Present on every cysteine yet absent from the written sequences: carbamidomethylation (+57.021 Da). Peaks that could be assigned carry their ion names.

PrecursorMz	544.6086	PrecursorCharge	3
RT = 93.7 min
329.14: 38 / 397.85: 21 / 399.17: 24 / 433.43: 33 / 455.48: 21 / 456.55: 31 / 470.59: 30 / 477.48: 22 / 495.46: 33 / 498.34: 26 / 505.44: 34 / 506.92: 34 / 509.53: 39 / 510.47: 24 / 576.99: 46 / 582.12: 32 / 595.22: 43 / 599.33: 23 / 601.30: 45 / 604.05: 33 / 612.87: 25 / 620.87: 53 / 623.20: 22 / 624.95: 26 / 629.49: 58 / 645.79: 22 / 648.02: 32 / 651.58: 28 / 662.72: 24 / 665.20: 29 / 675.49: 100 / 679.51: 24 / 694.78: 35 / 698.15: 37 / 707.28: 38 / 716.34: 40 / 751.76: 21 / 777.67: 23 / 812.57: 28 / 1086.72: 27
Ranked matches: unidentified

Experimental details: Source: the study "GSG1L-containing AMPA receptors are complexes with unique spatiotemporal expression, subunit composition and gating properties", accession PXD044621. Organism of origin: Rattus norvegicus. Conditions of this sample: material: brain membranes; extract: affinity purified protein complexes, in-gel tryptic digest. The protease here was trypsin. MS used: LTQ Orbitrap Elite. MS2 resolution: low (0.5 m/z tolerance).